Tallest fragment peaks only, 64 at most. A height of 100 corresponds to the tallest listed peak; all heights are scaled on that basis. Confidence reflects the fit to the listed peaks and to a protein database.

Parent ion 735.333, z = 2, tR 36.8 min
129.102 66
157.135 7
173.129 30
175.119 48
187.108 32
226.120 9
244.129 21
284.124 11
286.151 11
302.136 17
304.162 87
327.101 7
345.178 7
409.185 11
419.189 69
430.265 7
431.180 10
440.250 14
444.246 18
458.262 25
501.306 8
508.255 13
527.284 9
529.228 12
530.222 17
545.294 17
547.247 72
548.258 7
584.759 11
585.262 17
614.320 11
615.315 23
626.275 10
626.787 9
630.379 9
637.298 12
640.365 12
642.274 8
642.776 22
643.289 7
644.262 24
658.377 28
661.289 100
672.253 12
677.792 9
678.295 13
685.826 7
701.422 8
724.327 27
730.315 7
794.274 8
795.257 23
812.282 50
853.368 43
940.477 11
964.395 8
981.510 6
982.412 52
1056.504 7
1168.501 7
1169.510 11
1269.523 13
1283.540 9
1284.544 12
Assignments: 173.129 a2; 175.119 y1; 244.129 internal KD; 286.151 y2-H2O; 304.162 y2; 345.178 internal KDT; 419.189 y3; 444.246 b4; 458.262 internal IKDT; 527.284 b5-H2O; 530.222 y4-NH3; 545.294 b5; 547.247 y4; 630.379 a6; 640.365 b6-H2O; 644.262 y5-NH3; 658.377 b6; 661.289 y5; 794.274 y6-H2O; 795.257 y6-NH3; 812.282 y6
Potential peptides:
1) SIKDTIC[+47.9847]NQDER (probable)
Modified residues: trioxidation on C7
Share of listed intensity explained: 52%
Cleavages seen: 8 of 11
From protein: Coronin (CORO1C, A0A8D1BY18)
Taxon: Sus scrofa
Measured neutral mass: 1468.651 Da
Residues whose order the peaks leave open: S1-D4

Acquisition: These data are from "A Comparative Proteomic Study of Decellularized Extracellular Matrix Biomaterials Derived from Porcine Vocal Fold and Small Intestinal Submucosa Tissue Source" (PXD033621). This one is from Sus scrofa. Sample details: material: small intestinal submucosa; treatment: decellularized (commercial). enzyme=trypsin. Spectra were acquired on Orbitrap Fusion.